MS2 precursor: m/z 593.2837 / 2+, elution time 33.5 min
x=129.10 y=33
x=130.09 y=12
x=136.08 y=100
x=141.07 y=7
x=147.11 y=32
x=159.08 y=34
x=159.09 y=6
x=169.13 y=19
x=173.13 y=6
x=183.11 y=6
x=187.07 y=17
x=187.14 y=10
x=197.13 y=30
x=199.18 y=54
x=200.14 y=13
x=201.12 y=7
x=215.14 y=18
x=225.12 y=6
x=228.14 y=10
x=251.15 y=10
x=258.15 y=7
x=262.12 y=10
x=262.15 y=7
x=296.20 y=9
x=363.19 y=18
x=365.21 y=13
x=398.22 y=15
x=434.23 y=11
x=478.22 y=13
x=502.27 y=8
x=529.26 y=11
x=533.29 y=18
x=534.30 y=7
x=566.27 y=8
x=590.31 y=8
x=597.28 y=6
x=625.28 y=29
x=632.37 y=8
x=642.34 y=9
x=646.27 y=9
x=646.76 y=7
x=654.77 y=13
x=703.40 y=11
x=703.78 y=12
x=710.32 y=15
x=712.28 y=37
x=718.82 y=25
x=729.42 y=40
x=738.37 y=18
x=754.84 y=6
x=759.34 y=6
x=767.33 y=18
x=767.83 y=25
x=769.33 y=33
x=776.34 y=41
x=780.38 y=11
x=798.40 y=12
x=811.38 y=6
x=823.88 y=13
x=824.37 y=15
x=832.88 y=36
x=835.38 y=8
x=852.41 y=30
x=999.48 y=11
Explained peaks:
m/z 147.11: y1 +K
m/z 363.19: y3 +TD
m/z 478.22: y4 +D
m/z 625.28: y5 +F
m/z 738.37: y6 +L
m/z 852.41: y7 +N
m/z 999.48: y8 +F
m/z 187.07: b2 +DA
m/z 129.10: y1-H2O
m/z 130.09: y1-NH3
m/z 835.38: y7-NH3
m/z 159.08: a2
Top candidate: DAFNLFDTDK (strong, 90%)
Molecular formula: C53H76N12O19
Calculated monoisotopic mass: 1184.5350 Da
Mass error: +15.1 ppm
Bonds covered: 7 of 9
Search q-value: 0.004
Observed mass: 1184.553 Da
Order taken from the database: D1-A2, T8-D9

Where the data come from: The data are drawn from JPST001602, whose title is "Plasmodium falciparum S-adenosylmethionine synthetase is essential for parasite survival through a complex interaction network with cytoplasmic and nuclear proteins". The sample: organism: Plasmodium falciparum; strain: NF54; extract: streptavidin pull-down of biotinylated proteins; method: nanoLC-MS/MS Orbitrap Exploris 480 DDA positive mode. The digesting enzyme was trypsin. Frag. method: HCD.